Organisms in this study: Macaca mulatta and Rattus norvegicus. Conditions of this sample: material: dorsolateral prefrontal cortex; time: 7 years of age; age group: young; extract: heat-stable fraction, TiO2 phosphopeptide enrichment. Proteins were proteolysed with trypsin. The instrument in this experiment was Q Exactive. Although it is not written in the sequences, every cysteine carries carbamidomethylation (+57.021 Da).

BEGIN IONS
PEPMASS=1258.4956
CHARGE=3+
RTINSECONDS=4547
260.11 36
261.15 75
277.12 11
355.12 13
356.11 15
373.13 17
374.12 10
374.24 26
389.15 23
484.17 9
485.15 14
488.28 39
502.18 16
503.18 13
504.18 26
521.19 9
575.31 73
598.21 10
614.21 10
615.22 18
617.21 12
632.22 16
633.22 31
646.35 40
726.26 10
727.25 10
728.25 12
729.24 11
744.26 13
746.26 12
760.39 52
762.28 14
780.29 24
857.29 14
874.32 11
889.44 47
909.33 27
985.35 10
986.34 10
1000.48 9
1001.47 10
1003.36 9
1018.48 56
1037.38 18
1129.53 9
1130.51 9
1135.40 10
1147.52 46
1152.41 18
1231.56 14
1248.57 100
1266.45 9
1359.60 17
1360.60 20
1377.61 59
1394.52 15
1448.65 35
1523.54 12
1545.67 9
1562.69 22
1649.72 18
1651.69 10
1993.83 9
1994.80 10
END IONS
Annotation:
261.15 → y2 +NK
374.24 → y3 +I
488.28 → y4 +N
575.31 → y5 +S
646.35 → y6 +A
760.39 → y7 +N
889.44 → y8 +E
1018.48 → y9 +E
1147.52 → y10 +E
1248.57 → y11 +T
1377.61 → y12 +E
1448.65 → y13 +A
1562.69 → y14 +N
1649.72 → y15 +S
1993.83 → y18 +DDN
260.11 → b2 +MQ
389.15 → b3 +E
504.18 → b4 +D
633.22 → b5 +E
780.29 → b6 +F
909.33 → b7 +E
1037.38 → b8 +Q
1152.41 → b9 +D
1266.45 → b10 +N
1394.52 → b11 +Q
1523.54 → b12 +E
1359.60 → y12-18
1545.67 → y14-17
762.28 → b6-18
277.12 → internal-EF
355.12 → internal-QED-18
356.11 → internal-EDE-18
373.13 → internal-QED
374.12 → internal-EDE
502.18 → internal-QEDE
521.19 → internal-EDEF
1360.60 → y12-18 M+1
Peptide call: MQEDEFEQDNQEQEDDNSNAETEEENASNINK
Probability: 0.99
Mods: none
Molecular formula: C147H221N43O72S
Mass error: -0.7 ppm
Matched intensity: 78%
Backbone bonds with an ion: 26 of 31
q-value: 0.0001
Precursor neutral mass: 3772.465 Da